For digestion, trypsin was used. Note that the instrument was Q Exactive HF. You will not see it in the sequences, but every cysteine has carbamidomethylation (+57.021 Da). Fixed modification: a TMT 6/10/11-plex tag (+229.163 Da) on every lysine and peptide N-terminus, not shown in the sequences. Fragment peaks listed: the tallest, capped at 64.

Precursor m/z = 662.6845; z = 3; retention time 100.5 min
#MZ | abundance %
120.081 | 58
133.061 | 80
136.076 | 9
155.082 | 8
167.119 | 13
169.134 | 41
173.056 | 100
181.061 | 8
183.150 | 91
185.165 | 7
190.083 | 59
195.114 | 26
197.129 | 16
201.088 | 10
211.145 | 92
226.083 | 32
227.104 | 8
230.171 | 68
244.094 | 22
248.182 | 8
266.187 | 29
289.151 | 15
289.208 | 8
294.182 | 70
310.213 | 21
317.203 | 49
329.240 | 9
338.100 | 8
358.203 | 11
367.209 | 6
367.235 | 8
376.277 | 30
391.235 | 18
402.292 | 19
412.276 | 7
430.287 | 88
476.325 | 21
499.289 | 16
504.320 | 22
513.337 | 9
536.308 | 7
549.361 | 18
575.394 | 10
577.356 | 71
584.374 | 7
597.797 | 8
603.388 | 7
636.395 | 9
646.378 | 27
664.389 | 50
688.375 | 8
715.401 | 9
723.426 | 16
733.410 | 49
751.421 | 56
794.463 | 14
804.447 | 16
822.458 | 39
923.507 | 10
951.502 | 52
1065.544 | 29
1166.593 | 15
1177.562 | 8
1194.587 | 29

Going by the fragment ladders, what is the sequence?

Precursor neutral mass is 1985.032 Da (m/z 662.6845, charge state 3+).

y series, C-terminal end first, starting from the mass of water plus a proton (19.018):
y1 133.061: +114.043 = N
y2 190.083: +57.022 = G
y3 289.151: +99.068 = V
y5 499.289: +210.138 = a gap, perhaps L/I + P
From the last y ion to the whole peptide (MH+): 1486.75 = unidentified residues

Series: b; read from: N-terminus; start: a proton (1.007):
b1 317.203: +316.196 = S with the terminal +229.16
b2 430.287: +113.084 = L/I
b3 577.356: +147.069 = F
b4 664.389: +87.033 = S
b5 751.421: +87.032 = S
b6 822.458: +71.037 = A
b7 951.502: +129.044 = E
b8 1065.544: +114.042 = N
b9 1194.587: +129.043 = E

From b 1194.587, y 499.289 and the neutral mass: 293.17 = a gap, perhaps H + R

These steps get as far as SLFSSAENE{293.17}{210.138}VGN, leaving the gaps open. I and L are not distinguished.

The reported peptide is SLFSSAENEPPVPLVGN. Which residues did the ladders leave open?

The gap of 293.17 is PPV, calculated 293.174.
The gap of 210.138 is PL, calculated 210.137.
Peptide mass: 1985.031 Da (calculated).

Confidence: very high, 99%
Annotated peaks: y1 (133.061), y2 (190.083), y3 (289.151), y5 (499.289), b1 (317.203), b2 (430.287), b3 (577.356), b4 (664.389), b5 (751.421), b6 (822.458), b7 (951.502), b8 (1065.544), b9 (1194.587), y2-NH3 (173.056), b2-H2O (412.276), b4-H2O (646.378), b5-H2O (733.410), b6-H2O (804.447), b9-NH3 (1177.562), a1 (289.208), a2 (402.292), a3 (549.361), a4 (636.395), a5 (723.426), a6 (794.463), a7 (923.507), a9 (1166.593), PP-CO internal (167.119), PV-CO internal (169.134), PL-CO internal (183.150), PP internal (195.114), PV internal (197.129), AE internal (201.088), PL internal (211.145), EN-H2O internal (226.083), EP internal (227.104), EN internal (244.094), PPV internal (294.182), VPL internal (310.213), PLVG internal (367.235), PPVP internal (391.235), PPVPL internal (504.320), PPVPLV internal (603.388), F immonium (120.081), cleaved tag (230.171)